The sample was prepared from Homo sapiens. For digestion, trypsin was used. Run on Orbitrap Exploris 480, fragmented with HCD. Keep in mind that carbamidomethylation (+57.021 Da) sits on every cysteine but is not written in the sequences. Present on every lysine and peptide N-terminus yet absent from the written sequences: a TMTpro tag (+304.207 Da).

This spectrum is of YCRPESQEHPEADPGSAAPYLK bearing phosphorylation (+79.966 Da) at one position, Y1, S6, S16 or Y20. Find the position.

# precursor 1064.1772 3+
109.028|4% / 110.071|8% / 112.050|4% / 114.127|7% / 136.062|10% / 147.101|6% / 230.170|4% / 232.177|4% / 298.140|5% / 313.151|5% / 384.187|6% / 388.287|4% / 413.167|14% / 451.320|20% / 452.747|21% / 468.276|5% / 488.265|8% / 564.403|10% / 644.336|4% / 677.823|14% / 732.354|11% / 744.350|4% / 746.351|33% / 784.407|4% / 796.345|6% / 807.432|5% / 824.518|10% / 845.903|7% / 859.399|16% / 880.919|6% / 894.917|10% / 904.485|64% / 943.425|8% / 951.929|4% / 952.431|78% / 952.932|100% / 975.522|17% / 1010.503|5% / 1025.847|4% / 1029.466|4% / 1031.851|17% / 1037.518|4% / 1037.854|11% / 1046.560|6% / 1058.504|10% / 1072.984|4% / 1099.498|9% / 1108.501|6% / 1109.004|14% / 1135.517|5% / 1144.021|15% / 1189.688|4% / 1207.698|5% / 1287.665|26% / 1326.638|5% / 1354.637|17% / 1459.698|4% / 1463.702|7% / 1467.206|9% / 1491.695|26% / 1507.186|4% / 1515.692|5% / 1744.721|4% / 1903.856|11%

It is on Y20, making the peptide YCRPESQEHPEADPGSAAPY[+79.9663]LK. For y(4) 2+ at 452.747, y(4) at 904.485 and y(5) at 975.522, Y20 gives a match and placement on S16 gives none. The fragment evidence, b(9) 2+ at 746.351, y(4) at 904.485 and b(13) 2+ at 952.431, agrees with Y20 but not with S6. Looking at b(9) 2+ at 746.351, y(4) at 904.485 and b(13) 2+ at 952.431, the match is with Y20, not with Y1.

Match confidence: secure
Fragment annotation:
ion	m/z
y(1)	451.320
y(2)	564.403
y(3)	807.432
y(4)	904.485
y(4) 2+	452.747
y(5)	975.522
y(5) 2+	488.265
y(6)	1046.560
y(9)	1287.665
y(9) 2+	644.336
b(1)	468.276
b(3)	784.407
b(5)	1010.503
b(8)	1354.637
b(8) 2+	677.823
b(9)	1491.695
b(9) 2+	746.351
b(11) 2+	859.399
b(12) 2+	894.917
b(13)	1903.856
b(13) 2+	952.431
b(15) 2+	1029.466
b(16) 2+	1072.984
b(17) 2+	1108.501
b(18) 2+	1144.021
b(13)-H2O 2+	943.425
b(17)-H2O 2+	1099.498
b(18)-NH3 2+	1135.517
a(8)	1326.638
a(9)	1463.702
parent-NH3 3+	1058.504
internal PEA	298.140
internal PGSA	313.151
internal PGSAA	384.187
internal PEAD	413.167
Imm-H	110.071
b(13) 2+ isotope	952.932
b(17) 2+ isotope	1109.004